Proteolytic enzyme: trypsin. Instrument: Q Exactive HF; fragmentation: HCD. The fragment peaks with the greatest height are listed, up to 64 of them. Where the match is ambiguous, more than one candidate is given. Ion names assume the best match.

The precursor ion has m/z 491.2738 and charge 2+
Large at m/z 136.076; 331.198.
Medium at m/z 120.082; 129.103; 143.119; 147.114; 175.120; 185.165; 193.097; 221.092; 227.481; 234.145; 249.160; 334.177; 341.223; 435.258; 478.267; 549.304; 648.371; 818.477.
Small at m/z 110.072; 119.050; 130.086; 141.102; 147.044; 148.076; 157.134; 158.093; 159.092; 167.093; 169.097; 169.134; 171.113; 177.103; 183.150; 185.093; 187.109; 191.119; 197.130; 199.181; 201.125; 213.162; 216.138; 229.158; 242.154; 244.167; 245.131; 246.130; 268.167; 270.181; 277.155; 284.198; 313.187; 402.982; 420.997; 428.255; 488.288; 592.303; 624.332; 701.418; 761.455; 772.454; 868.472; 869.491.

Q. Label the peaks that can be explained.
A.
120.08: immonium F
129.10: y1-H2O
130.09: y1-NH3
136.08: immonium Y
143.12: internal GI-CO
147.11: y1
171.11: internal GI
185.09: internal PS
185.17: internal IV-CO
193.10: a2
213.16: internal IV
216.14: y2-H2O
221.09: b2
234.15: y2
245.13: internal FP
270.18: internal GIV
284.20: internal IVA
313.19: y3-H2O
331.20: y3
334.18: b3
478.27: y4
549.30: y5
648.37: y6
761.46: y7
818.48: y8

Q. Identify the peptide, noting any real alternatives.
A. YGIVAFPSK (prob. 99%)